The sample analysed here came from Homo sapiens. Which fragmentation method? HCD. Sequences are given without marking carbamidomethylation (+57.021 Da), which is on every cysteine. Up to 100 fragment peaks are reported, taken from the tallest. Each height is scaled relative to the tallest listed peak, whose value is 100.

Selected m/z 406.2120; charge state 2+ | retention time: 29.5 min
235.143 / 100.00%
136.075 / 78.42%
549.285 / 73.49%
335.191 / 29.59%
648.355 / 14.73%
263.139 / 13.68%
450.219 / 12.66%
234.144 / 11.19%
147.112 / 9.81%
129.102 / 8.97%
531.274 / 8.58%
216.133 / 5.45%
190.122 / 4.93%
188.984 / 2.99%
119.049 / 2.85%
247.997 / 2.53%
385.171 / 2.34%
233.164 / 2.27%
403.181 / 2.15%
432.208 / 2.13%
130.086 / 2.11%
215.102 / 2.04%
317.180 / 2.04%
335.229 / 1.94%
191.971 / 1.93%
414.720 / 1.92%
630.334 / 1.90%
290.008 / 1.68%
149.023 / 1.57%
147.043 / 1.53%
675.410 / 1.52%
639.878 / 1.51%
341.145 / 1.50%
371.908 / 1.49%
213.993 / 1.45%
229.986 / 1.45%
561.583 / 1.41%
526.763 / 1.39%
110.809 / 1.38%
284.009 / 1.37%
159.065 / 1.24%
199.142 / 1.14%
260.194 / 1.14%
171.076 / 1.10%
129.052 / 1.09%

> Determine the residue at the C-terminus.
K = lysine.

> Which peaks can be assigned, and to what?
y1-H2O+ 129.10 | y1-NH3+ 130.09 | Y immonium 136.08 | y1+ 147.11 | internal VV 199.14 | internal VN(+0.98) 215.10 | y2-H2O+ 216.13 | y2+ 234.14 | a2+ 235.14 | b2+ 263.14 | y3-H2O+ 317.18 | y3+ 335.19 | internal VN(+0.98)TS 403.18 | y4-H2O+ 432.21 | y4+ 450.22 | y5-H2O+ 531.27 | y5+ 549.29 | y6+ 648.36

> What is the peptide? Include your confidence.
  YVVN(+0.98)TSK | firm